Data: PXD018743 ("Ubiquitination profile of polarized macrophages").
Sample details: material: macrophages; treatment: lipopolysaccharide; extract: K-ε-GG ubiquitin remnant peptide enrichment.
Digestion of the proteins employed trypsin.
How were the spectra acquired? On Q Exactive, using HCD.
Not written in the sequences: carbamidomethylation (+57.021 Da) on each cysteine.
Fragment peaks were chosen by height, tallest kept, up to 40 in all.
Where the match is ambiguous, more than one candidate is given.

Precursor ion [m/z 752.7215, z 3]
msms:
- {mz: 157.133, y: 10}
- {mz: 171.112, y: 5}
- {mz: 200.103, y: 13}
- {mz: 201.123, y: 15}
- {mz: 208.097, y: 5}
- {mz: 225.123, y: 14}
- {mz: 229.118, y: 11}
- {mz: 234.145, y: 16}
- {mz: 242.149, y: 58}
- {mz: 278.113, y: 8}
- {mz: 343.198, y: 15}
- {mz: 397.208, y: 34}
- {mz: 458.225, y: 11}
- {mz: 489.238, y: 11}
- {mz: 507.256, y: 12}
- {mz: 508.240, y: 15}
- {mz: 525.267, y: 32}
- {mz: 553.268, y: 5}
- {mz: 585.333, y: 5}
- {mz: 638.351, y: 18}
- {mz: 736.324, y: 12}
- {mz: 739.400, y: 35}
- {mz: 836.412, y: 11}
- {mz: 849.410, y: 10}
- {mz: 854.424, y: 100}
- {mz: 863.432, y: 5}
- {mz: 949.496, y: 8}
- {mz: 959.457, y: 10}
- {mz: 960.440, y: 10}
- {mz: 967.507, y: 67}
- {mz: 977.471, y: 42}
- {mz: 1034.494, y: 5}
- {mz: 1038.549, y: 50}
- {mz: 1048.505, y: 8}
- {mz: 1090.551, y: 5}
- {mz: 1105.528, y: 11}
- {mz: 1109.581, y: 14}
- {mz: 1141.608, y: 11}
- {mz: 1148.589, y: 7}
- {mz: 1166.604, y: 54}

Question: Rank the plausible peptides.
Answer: {"LQTK[+114.0429]NYDIGAALDTIQYSK": "99%"}

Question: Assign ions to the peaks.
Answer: 854.424 [y(7)], 967.507 [y(8)], 242.149 [b(2)], 1166.604 [y(11)], 1038.549 [y(9)], 977.471 [b(7)], 739.400 [y(6)], 397.208 [y(3)], 525.267 [y(4)], 638.351 [y(5)], 234.145 [y(2)], 343.198 [b(3)], 201.123 [int DI-28], 508.240 [y(4)-17], 225.123 [b(2)-17], 1109.581 [y(10)], 200.103 [int GAA], 507.256 [y(4)-18], 458.225 [int DTIQ], 229.118 [int DI], 836.412 [y(15)(2+)], 489.238 [b(7)(2+)], 960.440 [b(7)-17], 959.457 [b(7)-18], 949.496 [y(8)-18], 278.113 [int NY], 1148.589 [y(11)-18], 1090.551 [b(8)], 585.333 [b(4)], 171.112 [int IG]

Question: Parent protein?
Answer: Sequestosome-1 (Sqstm1, Q64337), residues 419 to 437.